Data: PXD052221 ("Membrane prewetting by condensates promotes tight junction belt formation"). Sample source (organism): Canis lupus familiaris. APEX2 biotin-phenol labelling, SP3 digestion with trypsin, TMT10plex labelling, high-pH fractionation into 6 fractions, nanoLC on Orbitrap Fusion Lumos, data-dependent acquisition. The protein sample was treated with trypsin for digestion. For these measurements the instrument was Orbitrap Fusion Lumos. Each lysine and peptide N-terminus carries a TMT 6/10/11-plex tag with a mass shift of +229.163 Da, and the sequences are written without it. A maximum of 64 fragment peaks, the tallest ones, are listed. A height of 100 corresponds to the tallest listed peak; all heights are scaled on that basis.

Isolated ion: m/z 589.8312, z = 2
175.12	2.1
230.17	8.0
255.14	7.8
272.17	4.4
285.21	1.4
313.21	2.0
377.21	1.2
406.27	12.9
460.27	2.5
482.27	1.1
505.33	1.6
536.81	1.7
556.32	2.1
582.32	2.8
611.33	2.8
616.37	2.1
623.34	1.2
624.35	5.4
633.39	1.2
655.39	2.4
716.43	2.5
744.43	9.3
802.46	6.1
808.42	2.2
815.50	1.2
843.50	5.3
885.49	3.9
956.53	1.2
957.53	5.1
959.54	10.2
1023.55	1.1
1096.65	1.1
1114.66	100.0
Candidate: M[+15.9949]FVGQVPR [0.90]
Elemental formula: C50[13C]4H88N13[15N]O13S | Calculated monoisotopic mass: 1177.6481 Da | Share of listed intensity explained: 27% | Bonds covered: 6 of 7 | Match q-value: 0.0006 | Protein match: CUGBP Elav-like family member 1 (CELF1, A0A8C0MBP8) | Protein positions: 154-161 | Precursor neutral mass: 1177.648 Da
Fragment matches: y1 175.12 | cleaved tag 230.17 | y2-NH3 255.14 | y2 272.17 | b1 377.21 | b2-CH4SO 460.27 | y4-NH3 482.27 | y5 556.32 | b4-CH4SO 616.37 | b3 623.34 | y6 655.39 | b5-CH4SO 744.43 | y7 802.46 | b5 808.42 | b6-CH4SO 843.50